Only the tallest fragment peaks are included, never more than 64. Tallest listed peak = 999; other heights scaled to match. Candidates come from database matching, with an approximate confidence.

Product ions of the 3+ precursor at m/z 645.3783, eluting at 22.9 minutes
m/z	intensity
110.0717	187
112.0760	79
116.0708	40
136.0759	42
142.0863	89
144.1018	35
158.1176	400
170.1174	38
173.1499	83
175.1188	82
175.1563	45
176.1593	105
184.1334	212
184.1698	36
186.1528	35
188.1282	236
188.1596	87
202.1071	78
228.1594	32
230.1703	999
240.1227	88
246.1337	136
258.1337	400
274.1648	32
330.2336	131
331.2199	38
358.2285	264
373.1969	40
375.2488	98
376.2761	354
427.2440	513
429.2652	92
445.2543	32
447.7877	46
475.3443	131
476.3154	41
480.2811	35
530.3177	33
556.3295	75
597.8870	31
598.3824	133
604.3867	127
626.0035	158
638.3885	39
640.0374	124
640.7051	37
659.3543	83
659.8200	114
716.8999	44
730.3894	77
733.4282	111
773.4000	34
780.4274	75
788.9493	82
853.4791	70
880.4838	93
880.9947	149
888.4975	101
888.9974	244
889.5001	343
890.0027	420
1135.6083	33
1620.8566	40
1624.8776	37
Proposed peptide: (+229.16)-QATENAK(+229.16)EEVK(+229.16) (0.99)
Mods: a TMT 6/10/11-plex tag on the N-terminus, a TMT 6/10/11-plex tag on K7 and a TMT 6/10/11-plex tag on K11
Molecular formula: C75[13C]12H147N18[15N]3O27
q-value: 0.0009
Protein match: Elongation factor 1-gamma (Eef1g, Q9D8N0)
Observed mass: 1933.113 Da
Fragment assignments:
110.0717	187	unassigned
112.0760	79	unassigned
116.0708	40	unassigned
136.0759	42	unassigned
142.0863	89	unassigned
144.1018	35	unassigned
158.1176	400	unassigned
170.1174	38	unassigned
173.1499	83	unassigned
175.1188	82	unassigned
175.1563	45	unassigned
176.1593	105	unassigned
184.1334	212	unassigned
184.1698	36	unassigned
186.1528	35	unassigned
188.1282	236	unassigned
188.1596	87	unassigned
202.1071	78	unassigned
228.1594	32	unassigned
230.1703	999	cleaved tag
240.1227	88	unassigned
246.1337	136	unassigned
258.1337	400	unassigned
274.1648	32	unassigned
330.2336	131	a1
331.2199	38	unassigned
358.2285	264	b1
373.1969	40	unassigned
375.2488	98	unassigned
376.2761	354	y1
427.2440	513	unassigned
429.2652	92	b2
445.2543	32	unassigned
447.7877	46	unassigned
475.3443	131	y2
476.3154	41	unassigned
480.2811	35	unassigned
530.3177	33	b3
556.3295	75	unassigned
597.8870	31	unassigned
598.3824	133	unassigned
604.3867	127	y3
626.0035	158	unassigned
638.3885	39	y7 2+
640.0374	124	unassigned
640.7051	37	unassigned
659.3543	83	b4
659.8200	114	unassigned
716.8999	44	unassigned
730.3894	77	b9 2+
733.4282	111	y4
773.4000	34	b5
780.4274	75	unassigned
788.9493	82	y10 2+
853.4791	70	unassigned
880.4838	93	unassigned
880.9947	149	unassigned
888.4975	101	unassigned
888.9974	244	unassigned
889.5001	343	unassigned
890.0027	420	unassigned
1135.6083	33	unassigned
1620.8566	40	unassigned
1624.8776	37	unassigned

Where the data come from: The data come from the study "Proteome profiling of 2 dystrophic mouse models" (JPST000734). The sample was taken from Mus musculus. Recorded for this sample: strain: C57BL/6 background; material: tibialis anterior muscle; health: mixed: healthy and Duchenne muscular dystrophy models; multiplexed genotypes: wild type, mdx, mdx52 (3 mice each); fraction: IEF fraction 68. Proteins were digested with trypsin. The instrument in this experiment was Q Exactive; ions were fragmented by HCD.